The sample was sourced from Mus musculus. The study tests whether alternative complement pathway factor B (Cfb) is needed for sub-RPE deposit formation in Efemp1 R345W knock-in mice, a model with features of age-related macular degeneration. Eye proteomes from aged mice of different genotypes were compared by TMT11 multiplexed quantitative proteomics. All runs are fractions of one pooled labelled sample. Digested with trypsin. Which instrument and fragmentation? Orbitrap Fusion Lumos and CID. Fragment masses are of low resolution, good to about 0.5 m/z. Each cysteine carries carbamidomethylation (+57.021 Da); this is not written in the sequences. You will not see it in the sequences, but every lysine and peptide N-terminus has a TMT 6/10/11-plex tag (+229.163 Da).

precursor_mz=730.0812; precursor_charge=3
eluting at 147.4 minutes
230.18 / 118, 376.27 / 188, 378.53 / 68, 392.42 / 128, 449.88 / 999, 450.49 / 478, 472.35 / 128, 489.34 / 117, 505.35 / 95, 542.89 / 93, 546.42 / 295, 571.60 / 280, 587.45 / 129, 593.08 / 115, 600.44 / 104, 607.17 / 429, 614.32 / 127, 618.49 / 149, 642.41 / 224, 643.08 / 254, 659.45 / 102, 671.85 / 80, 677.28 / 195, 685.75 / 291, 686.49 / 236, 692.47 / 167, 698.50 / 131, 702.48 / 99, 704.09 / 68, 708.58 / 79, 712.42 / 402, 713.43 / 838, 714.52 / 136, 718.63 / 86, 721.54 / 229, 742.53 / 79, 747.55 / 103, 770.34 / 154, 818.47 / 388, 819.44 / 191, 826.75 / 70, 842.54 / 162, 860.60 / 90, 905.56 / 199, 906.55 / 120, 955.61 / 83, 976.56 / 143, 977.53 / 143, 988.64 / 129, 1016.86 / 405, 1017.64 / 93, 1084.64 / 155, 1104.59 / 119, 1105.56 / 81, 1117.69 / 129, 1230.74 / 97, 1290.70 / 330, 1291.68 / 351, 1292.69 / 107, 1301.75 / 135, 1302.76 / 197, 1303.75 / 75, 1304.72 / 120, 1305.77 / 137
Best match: KPVDWGAASPAIQSFR
Match probability: 0.99
Modified residues: only the fixed ones
Formula: C95[13C]8H160N24[15N]2O26
Calculated mass: 2187.2206 Da
Error: +0.5 ppm
Share of listed intensity explained: 35%
Backbone bonds with an ion: 10 of 15
Source protein: Gamma-crystallin S (Crygs, O35486)
Protein's organism: Mus musculus
Observed mass: 2187.222 Da
Residues the ladder does not order: P2-V3, A11-I12, Q13-R16
Fragment ions: 449.88 -> b4++, 607.17 -> b7++, 818.47 -> y7, 1290.70 -> y12, 571.60 -> b6++, 721.54 -> y6, 642.41 -> b8++, 905.56 -> y8, 819.44 -> y7 isotope, 1084.64 -> b5, 976.56 -> y9, 587.45 -> b1, 392.42 -> b3++, 906.55 -> y8 isotope, 1104.59 -> y11, 542.89 -> b5++, 1105.56 -> y11 isotope, 826.75 -> b12++